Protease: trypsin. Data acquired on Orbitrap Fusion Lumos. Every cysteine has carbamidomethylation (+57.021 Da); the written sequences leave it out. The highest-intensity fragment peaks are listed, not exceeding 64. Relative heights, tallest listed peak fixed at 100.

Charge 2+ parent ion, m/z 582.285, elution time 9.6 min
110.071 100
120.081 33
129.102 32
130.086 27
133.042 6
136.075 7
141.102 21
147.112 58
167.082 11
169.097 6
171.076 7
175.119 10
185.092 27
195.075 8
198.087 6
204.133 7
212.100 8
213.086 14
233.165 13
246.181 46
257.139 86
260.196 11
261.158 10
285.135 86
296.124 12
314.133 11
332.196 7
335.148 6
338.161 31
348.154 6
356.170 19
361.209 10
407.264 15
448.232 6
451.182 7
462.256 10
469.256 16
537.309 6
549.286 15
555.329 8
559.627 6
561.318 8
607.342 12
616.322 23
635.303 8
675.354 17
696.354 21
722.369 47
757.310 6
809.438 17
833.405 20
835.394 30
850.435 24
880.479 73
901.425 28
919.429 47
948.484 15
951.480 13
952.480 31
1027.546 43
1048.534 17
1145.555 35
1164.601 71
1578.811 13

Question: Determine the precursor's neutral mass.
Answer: Mass (neutral) 1162.555 Da, computed as (m/z − 1.00728) × 2.

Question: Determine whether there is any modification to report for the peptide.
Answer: No, none.

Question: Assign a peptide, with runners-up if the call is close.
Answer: DPTQDAEFLK
Confidence: 99%

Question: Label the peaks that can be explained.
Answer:
| m/z | ion |
|---|---|
| 147.112 | y(1) |
| 260.196 | y(2) |
| 407.264 | y(3) |
| 607.342 | y(5) |
| 722.369 | y(6) |
| 850.435 | y(7) |
| 951.480 | y(8) |
| 1048.534 | y(9) |
| 213.086 | b(2) |
| 314.133 | b(3) |
| 757.310 | b(7) |
| 129.102 | y(1)-H2O |
| 130.086 | y(1)-NH3 |
| 833.405 | y(7)-NH3 |
| 195.075 | b(2)-H2O |
| 296.124 | b(3)-H2O |
| 185.092 | a(2) |
| 348.154 | int(AEF) |
| 120.081 | Imm-F |

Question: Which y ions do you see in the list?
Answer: y1, y2, y3, y5, y6, y7, y8 and y9.

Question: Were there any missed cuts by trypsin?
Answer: Zero.

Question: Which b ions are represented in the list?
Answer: b2, b3 and b7.